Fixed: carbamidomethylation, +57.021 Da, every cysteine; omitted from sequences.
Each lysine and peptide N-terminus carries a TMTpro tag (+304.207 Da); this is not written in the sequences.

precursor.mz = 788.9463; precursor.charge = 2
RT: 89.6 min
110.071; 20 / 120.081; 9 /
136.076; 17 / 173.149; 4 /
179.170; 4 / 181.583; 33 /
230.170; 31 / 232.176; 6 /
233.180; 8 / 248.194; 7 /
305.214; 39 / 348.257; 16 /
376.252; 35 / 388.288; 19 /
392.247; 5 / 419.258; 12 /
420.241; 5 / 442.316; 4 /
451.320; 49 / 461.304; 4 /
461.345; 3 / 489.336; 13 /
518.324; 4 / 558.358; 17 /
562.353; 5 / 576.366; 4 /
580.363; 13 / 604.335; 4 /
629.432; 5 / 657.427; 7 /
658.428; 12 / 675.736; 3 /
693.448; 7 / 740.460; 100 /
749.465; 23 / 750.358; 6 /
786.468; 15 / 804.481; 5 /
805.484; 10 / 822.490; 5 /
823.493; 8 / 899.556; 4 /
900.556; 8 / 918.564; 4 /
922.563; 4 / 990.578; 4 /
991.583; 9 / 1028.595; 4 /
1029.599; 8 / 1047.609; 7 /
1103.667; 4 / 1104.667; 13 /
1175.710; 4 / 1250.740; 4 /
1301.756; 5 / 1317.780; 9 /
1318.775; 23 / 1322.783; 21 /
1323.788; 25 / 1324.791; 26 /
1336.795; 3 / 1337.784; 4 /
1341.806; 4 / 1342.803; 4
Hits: {"AIS[+79.9663]VEIEK": "99%"}
Mods: phosphorylation on S3
Molecular formula: C55[13C]14H120N11[15N]4O23P
Mass error: +0.7 ppm
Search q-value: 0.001
Taxon: Plasmodium falciparum
Precursor neutral mass: 1575.878 Da
Residues the ladder does not order: S3-V4
Fragment assignments: 451.320 (y1), 305.214 (whole tag), 376.252 (b1), 558.358 (b3-H3PO4), 348.257 (a1), 786.468 (b5-H3PO4), 489.336 (b2), 580.363 (y2), 657.427 (b4-H3PO4), 693.448 (y3), 804.481 (y4-H2O), 822.490 (y4), 562.353 (y2-H2O), 1103.667 (y7-H3PO4), 990.578 (y6-H3PO4), 1028.595 (b7-H3PO4), 899.556 (b6-H3PO4), 461.345 (a2)

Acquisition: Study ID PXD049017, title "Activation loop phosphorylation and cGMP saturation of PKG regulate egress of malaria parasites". Taxonomy: Plasmodium falciparum 3D7. Experimental condition: strain: 3D7; material: schizonts; treatment: compound 2 for 2 h then washout for 15 min; extract: phosphopeptides (SMOAC TiO2 and Fe-NTA), high pH reversed-phase fraction; tmt mix: PKG-GFP control, pkg T695A and pkg T695E lines (rapamycin treated), 3 biological x 2 technical replicates; fraction: 4. Peptides were produced with trypsin as the protease. Note that the data were acquired on Orbitrap Eclipse with HCD fragmentation.